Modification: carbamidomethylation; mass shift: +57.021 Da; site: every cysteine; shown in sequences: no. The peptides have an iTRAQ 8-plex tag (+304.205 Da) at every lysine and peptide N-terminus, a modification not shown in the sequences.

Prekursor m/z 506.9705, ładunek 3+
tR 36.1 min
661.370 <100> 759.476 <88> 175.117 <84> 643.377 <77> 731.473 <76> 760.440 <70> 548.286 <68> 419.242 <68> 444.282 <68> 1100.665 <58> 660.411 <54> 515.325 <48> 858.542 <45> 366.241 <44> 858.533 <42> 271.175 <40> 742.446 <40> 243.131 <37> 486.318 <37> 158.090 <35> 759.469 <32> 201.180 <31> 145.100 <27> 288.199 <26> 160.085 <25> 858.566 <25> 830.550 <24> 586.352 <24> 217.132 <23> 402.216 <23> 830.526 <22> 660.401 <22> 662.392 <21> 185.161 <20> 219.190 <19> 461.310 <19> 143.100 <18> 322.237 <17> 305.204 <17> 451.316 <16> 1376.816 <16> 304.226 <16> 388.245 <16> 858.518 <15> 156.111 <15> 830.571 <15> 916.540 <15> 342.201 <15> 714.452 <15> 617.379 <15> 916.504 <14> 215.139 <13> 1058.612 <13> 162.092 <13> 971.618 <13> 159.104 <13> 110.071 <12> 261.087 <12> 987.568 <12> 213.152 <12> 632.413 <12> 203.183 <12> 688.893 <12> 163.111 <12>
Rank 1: RAAGVVLEMIR
Chance of being right: 0.99
PTMs: only the fixed ones | Organism: Mus musculus | Precursor neutral mass: 1517.890 Da | Order not fixed by the main ion series: none
Peak assignments:
m/z 661.37: y5
m/z 759.48: b5
m/z 175.12: y1
m/z 643.38: b4-17
m/z 760.44: y6
m/z 548.29: y4
m/z 419.24: y3
m/z 1100.67: b8
m/z 660.41: b4
m/z 515.33: b2-17
m/z 858.54: b6
m/z 271.18: y2-17
m/z 742.45: b5-17
m/z 486.32: b7(2+)
m/z 158.09: y1-17
m/z 288.20: y2
m/z 830.55: a6
m/z 586.35: b3-17
m/z 402.22: y3-17
m/z 461.31: b1
m/z 916.54: y8
m/z 342.20: VLE internal
m/z 1058.61: y10
m/z 971.62: b7
m/z 987.57: y9
m/z 632.41: a4

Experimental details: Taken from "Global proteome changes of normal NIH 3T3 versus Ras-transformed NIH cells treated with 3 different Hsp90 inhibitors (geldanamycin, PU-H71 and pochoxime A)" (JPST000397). This one is from Mus musculus. Experimental condition: material: cultured fibroblast cells; time: 24 h treatment; medium: DMEM with 10% fetal bovine serum; mixed in run: normal NIH-3T3 and Ras-transformed NIH-3T3 cells treated with vehicle (DMSO), geldanamycin, PU-H71 or pochoxime A. Enzymatic digestion was performed using trypsin. Instrument of acquisition: TripleTOF 5600.